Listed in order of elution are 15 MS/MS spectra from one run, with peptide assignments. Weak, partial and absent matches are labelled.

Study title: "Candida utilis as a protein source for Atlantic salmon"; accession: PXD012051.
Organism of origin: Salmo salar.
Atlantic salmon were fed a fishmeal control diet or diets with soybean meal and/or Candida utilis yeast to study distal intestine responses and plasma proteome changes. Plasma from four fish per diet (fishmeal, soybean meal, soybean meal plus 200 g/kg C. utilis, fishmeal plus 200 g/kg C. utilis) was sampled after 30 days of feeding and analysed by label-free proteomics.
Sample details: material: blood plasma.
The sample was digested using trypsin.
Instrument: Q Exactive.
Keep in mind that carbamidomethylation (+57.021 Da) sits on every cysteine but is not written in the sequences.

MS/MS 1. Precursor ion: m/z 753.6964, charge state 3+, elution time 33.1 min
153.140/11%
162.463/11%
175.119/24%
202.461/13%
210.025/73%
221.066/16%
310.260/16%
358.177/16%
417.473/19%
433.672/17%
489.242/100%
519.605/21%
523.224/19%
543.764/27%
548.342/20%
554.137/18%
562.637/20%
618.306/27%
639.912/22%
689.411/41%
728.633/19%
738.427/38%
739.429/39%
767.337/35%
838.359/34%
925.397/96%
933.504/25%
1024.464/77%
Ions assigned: 175.119 y1 +R | 489.242 y4 +NAE | 767.337 y6 +YN(deam) | 838.359 y7 +A | 925.397 y8 +S | 1024.464 y9 +V | 618.306 b11^2 | 358.177 y3-NH3
Putative peptide: SKVNNHALNQEVSAYN(deam)NAER
Confidence: 0.85
PTMs: deamidation on N16; Precursor error: -0.1 ppm; Bond coverage: 6 of 19; Protein's organism: Salmo salar

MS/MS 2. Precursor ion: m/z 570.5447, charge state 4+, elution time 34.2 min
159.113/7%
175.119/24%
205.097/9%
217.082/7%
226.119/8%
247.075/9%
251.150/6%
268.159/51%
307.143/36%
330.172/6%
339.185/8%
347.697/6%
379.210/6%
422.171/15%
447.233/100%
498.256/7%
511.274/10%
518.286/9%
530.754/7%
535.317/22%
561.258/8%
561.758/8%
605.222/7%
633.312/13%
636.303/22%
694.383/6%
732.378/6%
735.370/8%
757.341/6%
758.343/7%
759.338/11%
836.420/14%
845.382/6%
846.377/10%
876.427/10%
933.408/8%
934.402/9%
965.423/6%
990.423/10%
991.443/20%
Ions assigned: 307.143 y2 +CK | 422.171 y3 +D | 636.303 y5 +TI | 735.370 y6 +V | 836.420 y7 +T | 694.383 b6 | 347.697 b6^2 | 339.185 b6-NH3^2
Putative peptide: KVLHSEVYNN(deam)KQTVTIDCK with an M+2 precursor
Confidence: 0.40
Competing matches: KVLHSEVYN(deam)NKQTVTIDCK with an M+2 precursor, probability 0.40; KVLHSEVYNNKQ(deam)TVTIDCK with an M+2 precursor, probability 0.10
Protein's organism: Salmo salar

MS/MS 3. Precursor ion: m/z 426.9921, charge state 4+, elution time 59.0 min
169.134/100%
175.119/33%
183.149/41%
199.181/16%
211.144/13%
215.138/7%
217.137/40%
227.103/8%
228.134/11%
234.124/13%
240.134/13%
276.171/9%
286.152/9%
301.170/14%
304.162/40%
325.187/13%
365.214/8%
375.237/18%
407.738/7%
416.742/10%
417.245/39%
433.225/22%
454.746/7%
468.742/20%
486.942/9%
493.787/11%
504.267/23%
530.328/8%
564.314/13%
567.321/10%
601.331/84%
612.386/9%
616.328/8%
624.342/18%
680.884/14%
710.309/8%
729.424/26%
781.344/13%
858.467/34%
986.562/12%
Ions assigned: 175.119 y1 +R | 375.237 y3 +LS | 601.331 y5 +PE | 301.170 y5^2 | 729.424 y6 +K | 365.214 y6^2 | 858.467 y7 +E | 986.562 y8 +K | 493.787 y8^2 | 567.321 y9^2 +F | 624.342 y10^2 +N | 680.884 y11^2 +L | 217.137 a2 | 325.187 internal PLN
Putative peptide: LMPLNFKEKPELSR with an M+3 precursor
Confidence: 0.99
PTMs: none; Bond coverage: 9 of 13

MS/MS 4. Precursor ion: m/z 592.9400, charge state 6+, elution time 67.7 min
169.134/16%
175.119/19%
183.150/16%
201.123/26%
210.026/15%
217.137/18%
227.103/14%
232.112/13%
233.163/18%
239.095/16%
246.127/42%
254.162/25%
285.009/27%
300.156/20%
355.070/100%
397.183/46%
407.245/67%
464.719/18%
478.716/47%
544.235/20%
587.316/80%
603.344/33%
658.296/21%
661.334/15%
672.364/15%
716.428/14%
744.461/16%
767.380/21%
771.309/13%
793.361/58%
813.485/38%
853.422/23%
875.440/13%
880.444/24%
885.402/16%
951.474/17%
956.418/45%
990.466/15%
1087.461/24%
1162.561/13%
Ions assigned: 175.119 y1 +R | 587.316 y5 | 875.440 y7 +CK | 1162.561 y9 +WT | 767.380 y13^2 | 254.162 b2 +RP | 793.361 b7 | 397.183 b7^2 | 956.418 b8 +Y | 478.716 b8^2 | 1087.461 b9 +M | 544.235 b9^2 | 658.296 b11^2 +LD
Putative peptide: RPHETGDYMLDCVCLGNGKGEWTCKPVSER with an M+1 precursor
Confidence: 0.75
Competing matches: RPHETGDYMLDCVCLGN(deam)GKGEWTCKPVSER, probability 0.15
The extra dalton could be deamidation or an isotope peak.

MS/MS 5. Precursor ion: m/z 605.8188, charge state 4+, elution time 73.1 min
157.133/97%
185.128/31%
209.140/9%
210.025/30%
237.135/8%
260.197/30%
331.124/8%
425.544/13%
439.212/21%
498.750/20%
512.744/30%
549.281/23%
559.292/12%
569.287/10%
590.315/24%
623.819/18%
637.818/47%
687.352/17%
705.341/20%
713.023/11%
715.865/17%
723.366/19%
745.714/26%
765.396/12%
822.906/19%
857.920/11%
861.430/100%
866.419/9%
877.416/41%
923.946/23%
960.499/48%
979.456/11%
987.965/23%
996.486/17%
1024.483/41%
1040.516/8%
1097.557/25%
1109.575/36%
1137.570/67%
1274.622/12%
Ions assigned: 260.197 y2 +LK | 590.315 y5 +SNE | 705.341 y6 +D | 861.430 y8 +GV | 960.499 y9 +V | 1097.557 y10 +H | 549.281 y10^2 | 713.023 y19^3 | 185.128 b2 +AL | 157.133 a2 | 331.124 internal SNE
Putative peptide: ALPYRTSTGNFLHVGVDSNELK with an M+2 precursor
Confidence: 0.85
PTMs: none; Bond coverage: 8 of 21

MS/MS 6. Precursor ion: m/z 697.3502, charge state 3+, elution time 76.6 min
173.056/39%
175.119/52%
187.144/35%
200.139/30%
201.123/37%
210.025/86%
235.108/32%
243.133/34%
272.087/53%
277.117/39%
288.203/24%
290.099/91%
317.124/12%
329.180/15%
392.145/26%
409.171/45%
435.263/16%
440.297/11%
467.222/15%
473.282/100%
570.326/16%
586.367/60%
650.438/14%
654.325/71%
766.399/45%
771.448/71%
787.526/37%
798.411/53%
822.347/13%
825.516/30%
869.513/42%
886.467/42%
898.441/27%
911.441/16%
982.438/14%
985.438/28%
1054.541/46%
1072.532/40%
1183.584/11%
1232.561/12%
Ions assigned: 175.119 y1 +R | 288.203 y2 +L | 473.282 y4 +GQ | 586.367 y5 +L | 771.448 y7 +GQ | 886.467 y8 +D | 1072.532 y10 +GE | 1232.561 y11 +C | 570.326 b5 | 1054.541 y10-H2O | 329.180 internal TQV
Putative peptide: LQTQVSSLCGEDGQLGQLR with an M+1 precursor
Confidence: 0.98
PTMs: only the fixed ones; Bond coverage: 9 of 18

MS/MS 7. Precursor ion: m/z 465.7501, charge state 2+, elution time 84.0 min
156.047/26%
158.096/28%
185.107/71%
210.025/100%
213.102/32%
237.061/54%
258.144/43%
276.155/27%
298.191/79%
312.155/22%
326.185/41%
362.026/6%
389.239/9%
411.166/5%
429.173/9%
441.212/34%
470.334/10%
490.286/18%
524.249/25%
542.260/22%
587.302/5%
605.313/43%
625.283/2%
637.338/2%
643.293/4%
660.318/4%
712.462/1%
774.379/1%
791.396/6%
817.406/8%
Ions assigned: 276.155 y2 +EK | 389.239 y3 +I | 490.286 y4 +T | 605.313 y5 +D | 791.396 y6 +W | 326.185 b2 +(+26)-IW | 441.212 b3 +D | 542.260 b4 +T | 258.144 y2-H2O | 587.302 y5-H2O | 524.249 b4-H2O | 637.338 b5-H2O | 298.191 a2
Putative peptide: (+26)-IWDTIEK
Confidence: 0.90
PTMs: an acetaldehyde adduct on the N-terminus; Precursor error: -0.2 ppm; Bond coverage: 5 of 6

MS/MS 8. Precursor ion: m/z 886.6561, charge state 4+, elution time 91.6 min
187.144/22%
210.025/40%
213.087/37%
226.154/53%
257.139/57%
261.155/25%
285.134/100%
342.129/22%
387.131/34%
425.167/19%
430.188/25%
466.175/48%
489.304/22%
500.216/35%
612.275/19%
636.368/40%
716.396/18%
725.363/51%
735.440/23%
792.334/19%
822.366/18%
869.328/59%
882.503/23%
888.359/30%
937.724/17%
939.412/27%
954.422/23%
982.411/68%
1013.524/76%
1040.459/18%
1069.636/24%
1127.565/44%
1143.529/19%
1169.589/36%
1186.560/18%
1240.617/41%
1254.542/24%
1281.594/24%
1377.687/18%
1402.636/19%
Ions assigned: 489.304 y5 | 636.368 y6 +F | 735.440 y7 +V | 882.503 y8 +F | 1169.589 y11 +GDD | 1240.617 y12 +A | 1377.687 y13 +H | 1281.594 y24^2 | 1402.636 y26^2 +EL | 869.328 b7 | 982.411 b8 +L | 792.334 b21^3 | 466.175 b4-NH3 | 954.422 a8 | 342.129 internal PDE | 387.131 internal PCE | 500.216 internal PCEL | 725.363 internal PKPCEL
Putative peptide: CN(-nh3)PKPCELPDETANGHYSIHAGDDFVFGATIK
Confidence: 0.35

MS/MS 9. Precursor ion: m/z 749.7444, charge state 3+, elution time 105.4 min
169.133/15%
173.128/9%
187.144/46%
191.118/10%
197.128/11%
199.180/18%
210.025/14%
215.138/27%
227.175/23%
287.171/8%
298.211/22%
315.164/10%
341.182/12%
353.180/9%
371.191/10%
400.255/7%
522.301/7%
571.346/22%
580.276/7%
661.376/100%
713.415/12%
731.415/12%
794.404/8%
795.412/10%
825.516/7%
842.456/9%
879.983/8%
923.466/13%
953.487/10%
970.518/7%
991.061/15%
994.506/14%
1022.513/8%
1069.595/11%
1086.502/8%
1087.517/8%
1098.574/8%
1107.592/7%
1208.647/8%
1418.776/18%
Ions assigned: 661.376 y6 | 923.466 y8 +FD | 994.506 y9 +A | 1107.592 y10 +L | 1208.647 y11 +T | 1418.776 y13 +PL | 879.983 y17^2 | 215.138 b2 +TI | 197.128 b2-H2O | 371.191 b4-H2O | 187.144 a2 | 341.182 internal PVGS
Putative peptide: TISSVPVGSPLTLAFDPGFKGR with an M+1 precursor
Confidence: 0.90
PTMs: none; Bond coverage: 8 of 21; Protein's organism: Salmo salar

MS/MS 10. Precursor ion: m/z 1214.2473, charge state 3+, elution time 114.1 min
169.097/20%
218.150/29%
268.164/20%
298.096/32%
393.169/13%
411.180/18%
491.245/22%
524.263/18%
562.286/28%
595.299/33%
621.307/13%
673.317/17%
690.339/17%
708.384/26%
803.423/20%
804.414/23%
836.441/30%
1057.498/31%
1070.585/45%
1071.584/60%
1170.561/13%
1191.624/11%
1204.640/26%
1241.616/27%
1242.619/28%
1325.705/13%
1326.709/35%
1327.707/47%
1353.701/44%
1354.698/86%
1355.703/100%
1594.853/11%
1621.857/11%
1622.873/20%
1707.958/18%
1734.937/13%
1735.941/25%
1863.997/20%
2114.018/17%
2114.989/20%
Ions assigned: 2114.989 y18 | 298.096 b2 +HC | 411.180 b3 +I | 524.263 b4 +L | 595.299 b5 +A | 708.384 b6 +I | 836.441 b7 +Q | 393.169 b3-H2O
Putative peptide: HCILAIQPDTEFTPPELDASSFHMRPELCTK
Confidence: 0.40

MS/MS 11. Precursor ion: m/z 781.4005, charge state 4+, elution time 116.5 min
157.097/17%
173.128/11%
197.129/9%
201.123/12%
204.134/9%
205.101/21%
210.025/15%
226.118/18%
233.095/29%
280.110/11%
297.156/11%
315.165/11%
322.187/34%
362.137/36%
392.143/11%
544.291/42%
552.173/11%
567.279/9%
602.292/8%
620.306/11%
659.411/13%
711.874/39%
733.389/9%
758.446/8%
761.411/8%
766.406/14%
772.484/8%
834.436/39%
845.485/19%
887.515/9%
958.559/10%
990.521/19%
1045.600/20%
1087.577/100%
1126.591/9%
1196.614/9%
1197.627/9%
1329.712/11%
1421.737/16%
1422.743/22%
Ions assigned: 990.521 y9 | 1087.577 y10 +P | 544.291 y10^2 | 733.389 y6-H2O | 197.129 b2-H2O | 315.165 internal AKD
Putative peptide: ITESADVASQYAVSLQEQLPPAAKDLM(ox)TK with an M+2 precursor
Confidence: 0.55

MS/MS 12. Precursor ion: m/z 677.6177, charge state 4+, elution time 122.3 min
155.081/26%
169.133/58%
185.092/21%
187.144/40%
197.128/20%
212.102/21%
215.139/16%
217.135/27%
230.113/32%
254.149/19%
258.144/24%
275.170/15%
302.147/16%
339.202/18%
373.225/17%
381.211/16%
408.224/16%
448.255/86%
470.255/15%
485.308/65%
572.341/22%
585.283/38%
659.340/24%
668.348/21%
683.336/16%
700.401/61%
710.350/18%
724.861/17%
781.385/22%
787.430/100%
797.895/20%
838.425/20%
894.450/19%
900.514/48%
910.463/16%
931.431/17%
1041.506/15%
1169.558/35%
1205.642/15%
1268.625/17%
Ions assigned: 275.170 y2 +QK | 485.308 y4 +PL | 572.341 y5 +S | 700.401 y7 +GA | 787.430 y8 +S | 900.514 y9 +L | 230.113 b2 +QT | 781.385 b7 | 668.348 b12^2 | 797.895 b14^2 +MQ | 258.144 y2-NH3 | 212.102 b2-H2O | 408.224 b4-H2O | 659.340 b12-H2O^2 | 724.861 b13-H2O^2 | 838.425 b15-H2O^2 | 169.133 internal PV-CO | 185.092 internal SP | 197.128 internal PV | 339.202 internal PLQ
Putative peptide: QTPVPEEGREVLMQVILSGASPLQK with an M+1 precursor
Confidence: 0.45
Competing matches: QTPVPEEGREVLMQVLLSGASPLQK with an M+1 precursor, probability 0.45
The I/L forms fit the peaks equally well.

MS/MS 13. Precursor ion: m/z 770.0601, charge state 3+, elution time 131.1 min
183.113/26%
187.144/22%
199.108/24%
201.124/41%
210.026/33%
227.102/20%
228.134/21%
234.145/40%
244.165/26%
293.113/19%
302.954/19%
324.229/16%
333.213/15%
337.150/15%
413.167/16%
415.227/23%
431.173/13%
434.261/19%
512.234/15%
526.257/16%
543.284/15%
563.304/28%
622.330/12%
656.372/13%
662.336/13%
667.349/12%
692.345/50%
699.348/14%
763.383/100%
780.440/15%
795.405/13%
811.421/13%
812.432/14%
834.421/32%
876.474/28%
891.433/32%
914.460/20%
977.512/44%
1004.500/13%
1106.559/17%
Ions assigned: 234.145 y2 +SK | 333.213 y3 +V | 434.261 y4 +T | 563.304 y5 +E | 692.345 y6 +E | 763.383 y7 +A | 876.474 y8 +I | 977.512 y9 +T | 1106.559 y10 +E | 699.348 b6 | 812.432 b7 +L | 795.405 b7-NH3 | 183.113 internal TV-H2O | 201.124 internal TV | 228.134 internal LN | 293.113 internal YE
Putative peptide: LPW(diox)NVGLLNYETIAEETVSK
Confidence: 0.80

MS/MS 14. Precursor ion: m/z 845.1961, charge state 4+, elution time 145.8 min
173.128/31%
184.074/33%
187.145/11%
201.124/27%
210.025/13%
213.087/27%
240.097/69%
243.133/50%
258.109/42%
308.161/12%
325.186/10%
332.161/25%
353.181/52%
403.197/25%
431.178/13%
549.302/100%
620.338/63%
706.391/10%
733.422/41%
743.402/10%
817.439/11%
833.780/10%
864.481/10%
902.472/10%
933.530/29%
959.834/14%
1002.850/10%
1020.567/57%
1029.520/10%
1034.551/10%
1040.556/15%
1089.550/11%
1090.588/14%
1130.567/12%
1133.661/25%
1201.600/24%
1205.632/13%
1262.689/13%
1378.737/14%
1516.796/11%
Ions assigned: 549.302 y5 | 620.338 y6 +A | 733.422 y7 +I | 933.530 y9 +SL | 1020.567 y10 +S | 1133.661 y11 +L | 1262.689 y12 +E | 258.109 b2 +EQ | 1378.737 b25^2 | 201.124 y2-NH3 | 240.097 b2-H2O | 353.181 b3-H2O | 243.133 internal LE | 332.161 internal APY | 403.197 internal APYA
Putative peptide: EQLEATAEDLRTTLEGKIDELSSLIAPYAAK with an M+2 precursor
Confidence: 0.90
PTMs: none; Bond coverage: 8 of 30

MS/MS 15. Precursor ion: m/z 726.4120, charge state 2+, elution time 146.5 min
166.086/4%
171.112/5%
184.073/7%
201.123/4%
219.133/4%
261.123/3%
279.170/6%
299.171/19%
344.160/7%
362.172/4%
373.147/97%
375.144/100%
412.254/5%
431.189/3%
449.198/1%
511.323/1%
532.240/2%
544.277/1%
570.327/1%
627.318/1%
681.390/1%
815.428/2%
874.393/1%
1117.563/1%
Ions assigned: 166.086 y1 +F | 279.170 y2 +L | 171.112 b2 +GI | 299.171 b3 +Q | 412.254 b4 +I | 511.323 b5 +V | 681.390 b7-H2O
Putative peptide: GIQIVTSPYTILF
Confidence: 0.90
PTMs: none; Precursor error: +1.6 ppm; Bond coverage: 6 of 12